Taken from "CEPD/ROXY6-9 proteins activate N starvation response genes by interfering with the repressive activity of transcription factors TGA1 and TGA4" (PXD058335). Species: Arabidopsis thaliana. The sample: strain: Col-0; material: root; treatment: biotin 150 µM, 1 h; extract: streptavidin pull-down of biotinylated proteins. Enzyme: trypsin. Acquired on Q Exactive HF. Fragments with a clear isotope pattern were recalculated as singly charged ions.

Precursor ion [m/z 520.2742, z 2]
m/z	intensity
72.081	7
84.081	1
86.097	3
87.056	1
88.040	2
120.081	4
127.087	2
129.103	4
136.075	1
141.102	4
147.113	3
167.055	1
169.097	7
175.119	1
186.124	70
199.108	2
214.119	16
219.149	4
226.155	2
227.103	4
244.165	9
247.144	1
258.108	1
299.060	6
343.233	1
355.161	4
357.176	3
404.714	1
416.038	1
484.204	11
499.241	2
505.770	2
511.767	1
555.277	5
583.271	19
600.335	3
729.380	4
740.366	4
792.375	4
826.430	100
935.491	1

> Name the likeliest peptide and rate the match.
NVPEQEVPK, probability 99%

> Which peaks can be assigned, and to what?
[(72.081, "imm(V)"), (84.081, "imm(K-NH3)"), (87.056, "a1"), (129.103, "y1-H2O"), (147.113, "y1"), (186.124, "a2"), (199.108, "internal PE-CO"), (214.119, "b2"), (226.155, "y2-H2O"), (227.103, "internal PE"), (244.165, "y2"), (258.108, "internal EQ"), (343.233, "y3"), (355.161, "internal PEQ"), (357.176, "internal QEV"), (404.714, "y7-H2O^2"), (484.204, "internal PEQE"), (583.271, "internal PEQEV"), (600.335, "y5"), (729.380, "y6"), (826.430, "y7")]

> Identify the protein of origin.
Dehydrin ERD14 (ERD14, P42763), residues 7 to 15.

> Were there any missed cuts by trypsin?
The peptide contains none.

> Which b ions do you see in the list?
b2.